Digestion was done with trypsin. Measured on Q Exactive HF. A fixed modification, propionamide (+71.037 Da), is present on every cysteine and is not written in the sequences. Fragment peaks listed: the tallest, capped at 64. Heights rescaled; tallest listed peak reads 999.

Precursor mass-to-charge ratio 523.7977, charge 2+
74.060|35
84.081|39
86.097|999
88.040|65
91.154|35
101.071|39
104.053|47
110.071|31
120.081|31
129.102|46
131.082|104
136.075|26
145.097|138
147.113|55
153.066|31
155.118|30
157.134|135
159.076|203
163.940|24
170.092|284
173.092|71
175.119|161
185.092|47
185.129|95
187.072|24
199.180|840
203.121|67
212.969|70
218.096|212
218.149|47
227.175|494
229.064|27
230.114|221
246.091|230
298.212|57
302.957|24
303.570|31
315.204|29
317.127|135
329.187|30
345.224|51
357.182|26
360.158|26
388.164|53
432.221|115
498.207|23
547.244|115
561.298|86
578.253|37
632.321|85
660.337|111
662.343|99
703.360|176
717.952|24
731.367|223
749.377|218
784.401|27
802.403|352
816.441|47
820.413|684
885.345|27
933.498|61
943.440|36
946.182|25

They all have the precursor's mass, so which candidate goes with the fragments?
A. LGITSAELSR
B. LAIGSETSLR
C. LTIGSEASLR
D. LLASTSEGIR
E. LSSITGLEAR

Option D. Series b and y, matched ions: 3 for A, 5 for B, 3 for C, 9 for D and 2 for E.

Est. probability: 99%
Peak assignments: 74.060: imm. T, 86.097: imm. L/I, 131.082: internal AS-CO, 157.134: internal LA-CO, 159.076: internal AS, 175.119: y1+, 185.129: internal LA, 187.072: internal EG, 199.180: a2+, 227.175: b2+, 298.212: b3+, 345.224: y3+, 561.298: y5+, 662.343: y6+, 731.367: y7-H2O+, 749.377: y7+, 802.403: y8-H2O+, 820.413: y8+, 933.498: y9+
Likely co-fragmented peptide: NMAALDAADR [z=2] - 246.091: b2+, 317.127: b3+, 388.164: b4+, 432.221: y4+, 547.244: y5+